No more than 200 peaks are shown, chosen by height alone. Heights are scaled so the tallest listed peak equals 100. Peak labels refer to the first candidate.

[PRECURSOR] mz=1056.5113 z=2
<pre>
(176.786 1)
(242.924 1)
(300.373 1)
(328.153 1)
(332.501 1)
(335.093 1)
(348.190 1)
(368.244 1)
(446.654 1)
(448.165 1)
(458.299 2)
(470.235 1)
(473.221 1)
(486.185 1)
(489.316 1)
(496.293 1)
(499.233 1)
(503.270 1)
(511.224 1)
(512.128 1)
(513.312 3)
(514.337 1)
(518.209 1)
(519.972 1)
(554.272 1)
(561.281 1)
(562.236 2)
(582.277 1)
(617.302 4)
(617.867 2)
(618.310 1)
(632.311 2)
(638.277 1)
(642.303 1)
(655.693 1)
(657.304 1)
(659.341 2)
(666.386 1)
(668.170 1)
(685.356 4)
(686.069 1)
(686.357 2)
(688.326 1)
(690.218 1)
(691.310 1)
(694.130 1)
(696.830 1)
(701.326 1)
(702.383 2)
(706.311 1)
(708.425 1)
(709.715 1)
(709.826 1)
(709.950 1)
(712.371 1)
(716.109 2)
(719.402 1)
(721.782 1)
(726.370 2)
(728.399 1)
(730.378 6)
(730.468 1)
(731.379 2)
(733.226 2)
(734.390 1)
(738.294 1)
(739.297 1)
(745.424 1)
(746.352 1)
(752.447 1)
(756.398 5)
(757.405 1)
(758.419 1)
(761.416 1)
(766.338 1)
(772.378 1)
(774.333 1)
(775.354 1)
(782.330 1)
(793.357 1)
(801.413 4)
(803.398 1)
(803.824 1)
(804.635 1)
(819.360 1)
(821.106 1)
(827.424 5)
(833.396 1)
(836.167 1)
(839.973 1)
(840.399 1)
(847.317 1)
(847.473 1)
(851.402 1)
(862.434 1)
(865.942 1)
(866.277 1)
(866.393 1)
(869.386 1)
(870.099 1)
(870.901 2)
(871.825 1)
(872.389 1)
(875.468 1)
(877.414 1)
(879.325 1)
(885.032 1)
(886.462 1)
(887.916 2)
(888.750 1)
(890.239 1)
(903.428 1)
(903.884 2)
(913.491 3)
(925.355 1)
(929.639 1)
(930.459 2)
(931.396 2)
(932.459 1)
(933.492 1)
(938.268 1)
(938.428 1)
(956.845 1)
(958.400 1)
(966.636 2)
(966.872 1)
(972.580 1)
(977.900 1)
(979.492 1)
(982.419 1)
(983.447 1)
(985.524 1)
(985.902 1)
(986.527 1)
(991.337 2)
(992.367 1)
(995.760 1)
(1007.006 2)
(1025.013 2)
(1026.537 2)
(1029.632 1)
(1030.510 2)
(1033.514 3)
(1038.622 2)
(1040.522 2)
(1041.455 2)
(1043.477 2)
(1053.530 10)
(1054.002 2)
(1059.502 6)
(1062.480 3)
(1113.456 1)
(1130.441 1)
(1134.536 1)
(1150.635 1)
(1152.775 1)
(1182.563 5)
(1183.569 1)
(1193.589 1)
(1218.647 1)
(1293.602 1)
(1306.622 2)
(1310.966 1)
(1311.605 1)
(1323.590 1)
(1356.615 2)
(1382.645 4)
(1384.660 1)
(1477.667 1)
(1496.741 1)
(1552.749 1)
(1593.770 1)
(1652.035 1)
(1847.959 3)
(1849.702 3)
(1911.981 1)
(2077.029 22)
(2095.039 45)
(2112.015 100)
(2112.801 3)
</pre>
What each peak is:
y(4)+: 513.312
y(6)+: 685.356
y(7)+: 756.398
y(8)+: 827.424
y(10)+: 1053.530
y(11)+: 1182.563
y(12)+: 1311.605
y(13)+: 1382.645
y(15)+: 1552.749
b(6)+: 617.302
b(7)+: 730.378
b(8)+: 801.413
b(9)+: 930.459
b(10)+: 1059.502
b(13)+: 1356.615
y(4)-NH3+: 496.293
y(12)-H2O+: 1293.602
b(7)-H2O+: 712.371
a(7)+: 702.383
precursor+: 2112.015
b(6)+ M+1: 618.310
y(6)+ M+1: 686.357
b(7)+ M+1: 731.379
y(7)+ M+1: 757.405
y(11)+ M+1: 1183.569
Likeliest peptide: LADLM[Oxidation]GLAEEPEAAGDPQLR - 99%
Modified residues: oxidation on M5; Molecular formula: C89H146N24O33S; Monoisotopic mass: 2111.0205 Da; Matched intensity: 44%; Bonds covered: 10 of 19; Protein: Tetratricopeptide repeat protein 22 (TTC22, Q5TAA0); Order not shown by the fragments: L1-M5, P11-E12, G15-D16, P17-R20

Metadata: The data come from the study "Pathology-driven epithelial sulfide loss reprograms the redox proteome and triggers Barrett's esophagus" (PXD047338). This sample is of Homo sapiens origin. Peptides were produced with trypsin as the protease. The instrument used was timsTOF Pro 2.